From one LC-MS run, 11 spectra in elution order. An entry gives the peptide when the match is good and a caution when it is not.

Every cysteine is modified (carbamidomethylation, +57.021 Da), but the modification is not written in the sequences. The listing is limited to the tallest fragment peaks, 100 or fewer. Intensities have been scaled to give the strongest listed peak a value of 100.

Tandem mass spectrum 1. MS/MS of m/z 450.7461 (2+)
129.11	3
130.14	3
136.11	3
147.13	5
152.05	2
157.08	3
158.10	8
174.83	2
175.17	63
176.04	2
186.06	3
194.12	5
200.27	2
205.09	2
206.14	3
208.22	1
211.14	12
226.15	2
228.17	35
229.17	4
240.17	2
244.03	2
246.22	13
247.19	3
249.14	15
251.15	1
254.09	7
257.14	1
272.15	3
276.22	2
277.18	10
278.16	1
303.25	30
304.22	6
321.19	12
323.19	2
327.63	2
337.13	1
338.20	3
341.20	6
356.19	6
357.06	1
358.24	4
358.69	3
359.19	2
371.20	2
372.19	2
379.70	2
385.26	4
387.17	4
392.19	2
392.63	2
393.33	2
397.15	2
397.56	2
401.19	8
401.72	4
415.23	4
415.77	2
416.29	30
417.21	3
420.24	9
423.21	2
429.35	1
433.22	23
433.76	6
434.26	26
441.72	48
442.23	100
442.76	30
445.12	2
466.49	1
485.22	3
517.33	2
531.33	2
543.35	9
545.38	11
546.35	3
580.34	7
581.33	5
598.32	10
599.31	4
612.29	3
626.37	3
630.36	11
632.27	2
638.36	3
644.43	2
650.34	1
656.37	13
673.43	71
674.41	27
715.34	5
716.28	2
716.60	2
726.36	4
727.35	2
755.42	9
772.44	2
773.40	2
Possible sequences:
- VQQEIQR, probability 90%
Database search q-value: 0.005
Observed mass: 899.478 Da
Interpreted peaks: 158.10 is y1-NH3 | 175.17 is y1 | 211.14 is b2-NH3 | 228.17 is b2 | 303.25 is y2 | 338.20 is b3-H2O | 356.19 is b3 | 357.06 is b3 isotope | 416.29 is y3 | 417.21 is y3 isotope | 442.23 is parent-H2O++ | 485.22 is b4 | 545.38 is y4 | 546.35 is y4 isotope | 580.34 is b5-H2O | 598.32 is b5 | 599.31 is b5 isotope | 656.37 is y5-NH3 | 673.43 is y5 | 674.41 is y5 isotope | 726.36 is b6

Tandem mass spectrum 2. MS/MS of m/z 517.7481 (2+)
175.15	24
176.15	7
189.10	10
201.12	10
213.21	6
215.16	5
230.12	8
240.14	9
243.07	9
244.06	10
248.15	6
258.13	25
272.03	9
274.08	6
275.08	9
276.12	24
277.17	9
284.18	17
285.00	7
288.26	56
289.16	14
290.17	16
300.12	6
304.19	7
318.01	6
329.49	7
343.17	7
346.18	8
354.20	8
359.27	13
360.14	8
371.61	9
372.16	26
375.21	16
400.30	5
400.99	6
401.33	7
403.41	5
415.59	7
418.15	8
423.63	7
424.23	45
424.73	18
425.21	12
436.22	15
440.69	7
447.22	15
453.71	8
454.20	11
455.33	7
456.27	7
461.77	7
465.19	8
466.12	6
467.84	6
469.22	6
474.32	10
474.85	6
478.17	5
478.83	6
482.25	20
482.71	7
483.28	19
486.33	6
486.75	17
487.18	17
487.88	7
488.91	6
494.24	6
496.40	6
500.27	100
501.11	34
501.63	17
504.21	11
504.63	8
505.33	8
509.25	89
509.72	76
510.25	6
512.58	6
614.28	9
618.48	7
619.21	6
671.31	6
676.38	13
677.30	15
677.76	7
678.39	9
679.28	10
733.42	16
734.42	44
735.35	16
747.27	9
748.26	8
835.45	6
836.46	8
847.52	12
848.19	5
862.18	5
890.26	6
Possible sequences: unidentified
Observed mass: 1033.482 Da

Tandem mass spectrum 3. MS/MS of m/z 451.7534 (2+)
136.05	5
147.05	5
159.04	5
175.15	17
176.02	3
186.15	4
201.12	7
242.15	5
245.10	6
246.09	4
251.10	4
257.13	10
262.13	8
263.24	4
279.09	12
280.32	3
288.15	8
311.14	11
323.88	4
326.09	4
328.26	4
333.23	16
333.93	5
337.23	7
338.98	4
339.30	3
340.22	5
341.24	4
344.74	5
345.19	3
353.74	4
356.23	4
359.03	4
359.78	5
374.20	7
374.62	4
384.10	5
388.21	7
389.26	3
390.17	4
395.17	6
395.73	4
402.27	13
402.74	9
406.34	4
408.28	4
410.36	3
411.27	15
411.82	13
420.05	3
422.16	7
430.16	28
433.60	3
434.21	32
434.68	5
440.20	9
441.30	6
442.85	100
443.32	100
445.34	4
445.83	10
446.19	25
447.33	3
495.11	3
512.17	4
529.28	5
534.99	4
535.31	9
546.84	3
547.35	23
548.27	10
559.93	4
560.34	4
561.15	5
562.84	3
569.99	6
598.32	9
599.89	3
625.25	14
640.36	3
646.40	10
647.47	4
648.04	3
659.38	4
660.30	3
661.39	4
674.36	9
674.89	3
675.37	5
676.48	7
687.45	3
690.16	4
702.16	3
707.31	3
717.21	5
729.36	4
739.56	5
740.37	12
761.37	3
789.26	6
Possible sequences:
- QGAVTLASR, probability 95%
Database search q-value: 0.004
Observed mass: 901.492 Da
Interpreted peaks: 175.15 is y1 | 186.15 is b2 | 245.10 is y2-NH3 | 257.13 is b3 | 262.13 is y2 | 333.23 is y3 | 356.23 is b4 | 440.20 is b5-NH3 | 442.85 is parent-H2O++ | 446.19 is y4 | 447.33 is y4 isotope | 529.28 is y5-H2O | 547.35 is y5 | 548.27 is y5 isotope | 646.40 is y6 | 647.47 is y6 isotope

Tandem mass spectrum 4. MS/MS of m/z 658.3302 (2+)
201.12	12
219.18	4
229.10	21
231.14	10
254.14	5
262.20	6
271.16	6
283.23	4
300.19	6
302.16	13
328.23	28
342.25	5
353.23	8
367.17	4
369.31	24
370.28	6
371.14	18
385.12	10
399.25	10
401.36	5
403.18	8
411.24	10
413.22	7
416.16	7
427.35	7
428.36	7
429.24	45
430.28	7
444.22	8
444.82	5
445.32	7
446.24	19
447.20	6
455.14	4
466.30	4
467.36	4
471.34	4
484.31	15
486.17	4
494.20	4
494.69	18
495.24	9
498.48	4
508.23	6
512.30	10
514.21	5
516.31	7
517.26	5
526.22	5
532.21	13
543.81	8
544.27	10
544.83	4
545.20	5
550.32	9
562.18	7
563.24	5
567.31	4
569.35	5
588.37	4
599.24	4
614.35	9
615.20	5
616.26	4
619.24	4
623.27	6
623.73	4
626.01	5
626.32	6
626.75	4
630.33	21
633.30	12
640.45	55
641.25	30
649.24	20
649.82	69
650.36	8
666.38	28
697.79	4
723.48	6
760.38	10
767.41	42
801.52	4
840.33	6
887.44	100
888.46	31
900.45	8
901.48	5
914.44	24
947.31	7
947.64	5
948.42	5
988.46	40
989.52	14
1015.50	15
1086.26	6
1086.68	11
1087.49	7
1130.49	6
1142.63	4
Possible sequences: no peptide assigned
Observed mass: 1314.646 Da

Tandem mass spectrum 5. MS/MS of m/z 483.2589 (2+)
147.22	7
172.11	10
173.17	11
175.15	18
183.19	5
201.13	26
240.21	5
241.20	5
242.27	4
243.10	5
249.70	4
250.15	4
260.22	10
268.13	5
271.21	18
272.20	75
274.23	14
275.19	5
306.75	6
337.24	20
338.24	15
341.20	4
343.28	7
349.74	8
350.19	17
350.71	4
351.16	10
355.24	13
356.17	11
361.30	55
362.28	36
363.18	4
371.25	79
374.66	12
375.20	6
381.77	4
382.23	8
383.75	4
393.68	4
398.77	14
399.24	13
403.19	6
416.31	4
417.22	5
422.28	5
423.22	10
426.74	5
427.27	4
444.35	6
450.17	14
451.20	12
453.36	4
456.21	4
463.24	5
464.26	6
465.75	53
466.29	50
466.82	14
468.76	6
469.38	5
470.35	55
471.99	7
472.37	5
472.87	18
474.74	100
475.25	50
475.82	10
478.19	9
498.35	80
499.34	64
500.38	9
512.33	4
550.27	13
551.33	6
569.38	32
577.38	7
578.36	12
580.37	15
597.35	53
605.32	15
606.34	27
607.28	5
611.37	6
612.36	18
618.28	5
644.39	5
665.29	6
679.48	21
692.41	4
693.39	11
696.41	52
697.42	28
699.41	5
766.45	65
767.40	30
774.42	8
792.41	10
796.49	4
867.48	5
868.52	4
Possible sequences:
- [-17.0265]-QSRDHVLK, probability 70%
Observed mass: 964.503 Da
Interpreted peaks: 147.22 is y1 | 260.22 is y2 | 337.24 is b3-H2O | 355.24 is b3 | 470.35 is b4 | 611.37 is y5 | 767.40 is y6

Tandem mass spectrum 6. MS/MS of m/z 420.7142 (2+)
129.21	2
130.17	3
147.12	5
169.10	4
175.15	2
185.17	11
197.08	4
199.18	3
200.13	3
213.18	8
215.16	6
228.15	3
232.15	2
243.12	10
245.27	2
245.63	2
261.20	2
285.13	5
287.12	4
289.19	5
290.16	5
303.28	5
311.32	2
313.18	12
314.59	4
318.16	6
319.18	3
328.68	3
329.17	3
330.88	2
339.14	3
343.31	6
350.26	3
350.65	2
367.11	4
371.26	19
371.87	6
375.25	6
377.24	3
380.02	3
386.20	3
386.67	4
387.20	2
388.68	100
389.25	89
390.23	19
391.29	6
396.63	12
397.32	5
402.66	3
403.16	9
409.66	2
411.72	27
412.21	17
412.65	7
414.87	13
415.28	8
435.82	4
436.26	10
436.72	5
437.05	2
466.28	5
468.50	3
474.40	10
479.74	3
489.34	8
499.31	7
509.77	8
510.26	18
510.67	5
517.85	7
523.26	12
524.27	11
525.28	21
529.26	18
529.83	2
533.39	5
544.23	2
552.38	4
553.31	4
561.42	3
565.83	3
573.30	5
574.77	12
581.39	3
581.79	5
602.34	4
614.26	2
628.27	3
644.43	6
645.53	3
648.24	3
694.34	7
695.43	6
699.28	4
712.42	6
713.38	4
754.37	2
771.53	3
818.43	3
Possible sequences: unidentified
Observed mass: 839.414 Da

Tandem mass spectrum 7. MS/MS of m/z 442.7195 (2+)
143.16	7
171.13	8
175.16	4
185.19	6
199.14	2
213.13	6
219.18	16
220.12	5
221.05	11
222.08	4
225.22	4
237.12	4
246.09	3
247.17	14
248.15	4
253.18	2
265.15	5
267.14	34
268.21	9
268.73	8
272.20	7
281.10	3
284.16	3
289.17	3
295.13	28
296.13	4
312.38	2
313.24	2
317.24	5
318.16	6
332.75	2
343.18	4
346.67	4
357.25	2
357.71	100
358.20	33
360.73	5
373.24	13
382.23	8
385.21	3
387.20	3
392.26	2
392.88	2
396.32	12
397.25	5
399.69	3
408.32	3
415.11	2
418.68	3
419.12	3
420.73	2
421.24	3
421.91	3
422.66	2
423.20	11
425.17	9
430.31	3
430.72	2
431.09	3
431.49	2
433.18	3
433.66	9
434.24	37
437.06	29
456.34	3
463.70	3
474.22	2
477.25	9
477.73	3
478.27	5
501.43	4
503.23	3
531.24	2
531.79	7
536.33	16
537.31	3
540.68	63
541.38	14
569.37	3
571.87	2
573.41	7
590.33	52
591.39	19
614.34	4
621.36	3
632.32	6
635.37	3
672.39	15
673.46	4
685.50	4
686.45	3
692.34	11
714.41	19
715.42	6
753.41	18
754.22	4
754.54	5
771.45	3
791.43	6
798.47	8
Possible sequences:
- MYICLGK, probability 30%
Observed mass: 883.424 Da
Interpreted peaks: 267.14 is a2 | 295.13 is b2 | 317.24 is y3 | 408.32 is b3 | 433.66 is parent-H2O++ | 477.25 is y4 | 590.33 is y5 | 591.39 is y5 isotope | 753.41 is y6 | 754.22 is y6 isotope

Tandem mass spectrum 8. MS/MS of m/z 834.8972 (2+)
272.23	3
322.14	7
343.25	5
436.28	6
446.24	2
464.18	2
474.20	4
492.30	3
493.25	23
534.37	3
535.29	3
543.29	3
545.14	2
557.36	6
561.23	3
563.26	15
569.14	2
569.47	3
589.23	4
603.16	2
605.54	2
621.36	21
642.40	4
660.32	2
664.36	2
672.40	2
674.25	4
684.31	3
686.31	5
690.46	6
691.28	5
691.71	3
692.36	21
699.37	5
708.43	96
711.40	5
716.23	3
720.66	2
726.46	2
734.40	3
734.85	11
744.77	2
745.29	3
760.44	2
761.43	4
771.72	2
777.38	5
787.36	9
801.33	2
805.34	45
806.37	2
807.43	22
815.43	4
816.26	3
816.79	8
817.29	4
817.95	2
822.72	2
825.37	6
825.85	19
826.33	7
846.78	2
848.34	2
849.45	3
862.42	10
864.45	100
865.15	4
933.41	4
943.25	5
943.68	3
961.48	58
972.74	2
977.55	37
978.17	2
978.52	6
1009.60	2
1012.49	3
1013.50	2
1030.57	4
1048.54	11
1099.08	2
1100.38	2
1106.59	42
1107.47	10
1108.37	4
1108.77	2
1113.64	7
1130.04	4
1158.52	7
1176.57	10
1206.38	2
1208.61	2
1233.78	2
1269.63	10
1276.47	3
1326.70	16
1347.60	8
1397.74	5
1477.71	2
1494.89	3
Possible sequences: unassigned
Observed mass: 1667.780 Da

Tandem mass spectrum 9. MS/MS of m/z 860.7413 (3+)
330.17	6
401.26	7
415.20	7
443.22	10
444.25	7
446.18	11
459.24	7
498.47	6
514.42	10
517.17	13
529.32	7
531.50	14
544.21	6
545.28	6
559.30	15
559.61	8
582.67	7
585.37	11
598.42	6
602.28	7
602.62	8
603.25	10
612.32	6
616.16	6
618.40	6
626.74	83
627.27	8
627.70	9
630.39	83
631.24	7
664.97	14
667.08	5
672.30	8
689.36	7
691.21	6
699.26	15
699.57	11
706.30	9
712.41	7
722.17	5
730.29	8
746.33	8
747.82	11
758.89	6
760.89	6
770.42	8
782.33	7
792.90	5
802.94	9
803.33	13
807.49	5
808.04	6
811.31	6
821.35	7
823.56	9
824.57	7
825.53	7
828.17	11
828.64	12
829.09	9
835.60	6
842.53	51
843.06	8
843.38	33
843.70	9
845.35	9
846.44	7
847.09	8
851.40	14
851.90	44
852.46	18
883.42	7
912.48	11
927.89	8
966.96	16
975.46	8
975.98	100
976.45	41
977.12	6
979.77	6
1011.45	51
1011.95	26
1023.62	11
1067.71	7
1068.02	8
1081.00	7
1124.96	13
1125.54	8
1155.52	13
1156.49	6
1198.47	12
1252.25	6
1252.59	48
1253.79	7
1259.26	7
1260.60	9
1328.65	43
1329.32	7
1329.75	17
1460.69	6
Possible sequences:
- AIFGGLAPGKPM[+15.9949]ATPPSNYEGGEM[+15.9949]R, probability 90%
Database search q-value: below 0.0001
Observed mass: 2579.202 Da
Interpreted peaks: 446.18 is b5 | 559.30 is b6 | 626.74 is y11++ | 630.39 is b7 | 631.24 is b7 isotope | 664.97 is b14++ | 912.48 is b10 | 966.96 is y18-H2O++ | 975.98 is y18++ | 1011.45 is y19++ | 1068.02 is y20++ | 1124.96 is y22++ | 1155.52 is y10 | 1198.47 is y23++ | 1252.59 is y11 | 1328.65 is b14

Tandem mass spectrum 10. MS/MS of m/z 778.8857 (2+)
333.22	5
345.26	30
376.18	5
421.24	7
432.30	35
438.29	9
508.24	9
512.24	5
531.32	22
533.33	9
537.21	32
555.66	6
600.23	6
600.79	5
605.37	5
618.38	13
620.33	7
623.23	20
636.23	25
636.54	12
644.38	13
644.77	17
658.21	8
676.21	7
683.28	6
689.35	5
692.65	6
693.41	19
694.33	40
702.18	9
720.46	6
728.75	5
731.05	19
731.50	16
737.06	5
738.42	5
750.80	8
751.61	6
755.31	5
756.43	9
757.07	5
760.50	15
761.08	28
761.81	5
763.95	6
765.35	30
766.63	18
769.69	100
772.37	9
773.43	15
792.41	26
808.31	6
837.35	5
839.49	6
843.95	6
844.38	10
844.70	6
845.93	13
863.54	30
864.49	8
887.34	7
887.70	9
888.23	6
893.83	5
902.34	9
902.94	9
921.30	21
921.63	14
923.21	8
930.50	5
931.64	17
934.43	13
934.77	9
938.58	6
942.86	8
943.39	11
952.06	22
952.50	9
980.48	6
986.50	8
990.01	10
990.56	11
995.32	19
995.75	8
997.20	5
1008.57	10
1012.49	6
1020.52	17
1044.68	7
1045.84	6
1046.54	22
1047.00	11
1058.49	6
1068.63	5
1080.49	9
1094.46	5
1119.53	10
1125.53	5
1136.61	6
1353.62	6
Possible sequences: no confident match
Observed mass: 1555.757 Da

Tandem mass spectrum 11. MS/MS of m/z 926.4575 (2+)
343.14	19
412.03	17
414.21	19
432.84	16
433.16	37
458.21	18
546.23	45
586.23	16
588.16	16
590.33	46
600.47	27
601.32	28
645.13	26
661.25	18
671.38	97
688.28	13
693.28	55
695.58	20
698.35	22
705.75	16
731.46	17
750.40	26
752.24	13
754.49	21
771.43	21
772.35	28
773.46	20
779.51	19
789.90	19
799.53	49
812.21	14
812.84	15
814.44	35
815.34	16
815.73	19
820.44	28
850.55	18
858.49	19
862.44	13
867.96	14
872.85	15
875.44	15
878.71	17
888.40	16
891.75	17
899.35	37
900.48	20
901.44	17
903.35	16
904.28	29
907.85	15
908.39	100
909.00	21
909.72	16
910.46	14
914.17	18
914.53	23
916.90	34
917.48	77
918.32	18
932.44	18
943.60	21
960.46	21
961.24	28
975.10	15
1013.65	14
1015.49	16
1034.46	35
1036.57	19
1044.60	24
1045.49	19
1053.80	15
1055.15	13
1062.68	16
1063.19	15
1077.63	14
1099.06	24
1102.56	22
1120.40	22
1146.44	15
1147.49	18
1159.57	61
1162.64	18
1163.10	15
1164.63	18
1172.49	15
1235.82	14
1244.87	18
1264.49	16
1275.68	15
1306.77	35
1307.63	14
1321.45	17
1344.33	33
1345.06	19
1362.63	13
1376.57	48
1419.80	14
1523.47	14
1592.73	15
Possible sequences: unknown
Observed mass: 1850.900 Da

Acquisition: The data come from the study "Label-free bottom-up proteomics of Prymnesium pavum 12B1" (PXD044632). The sample was prepared from Prymnesium parvum. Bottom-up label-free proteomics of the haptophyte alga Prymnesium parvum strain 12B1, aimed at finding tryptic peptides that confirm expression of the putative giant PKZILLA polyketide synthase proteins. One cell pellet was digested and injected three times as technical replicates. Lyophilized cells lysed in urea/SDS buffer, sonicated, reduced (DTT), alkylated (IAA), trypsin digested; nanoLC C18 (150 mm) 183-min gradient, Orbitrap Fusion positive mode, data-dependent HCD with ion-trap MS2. The sample: strain: 12B1; material: lyophilized cell pellet; extract: tryptic peptides (urea/SDS lysate). Peptides were generated by digestion with trypsin. Tandem mass spectra were obtained on Orbitrap Fusion by means of CID fragmentation. Expect fragment mass errors of up to 0.5 m/z.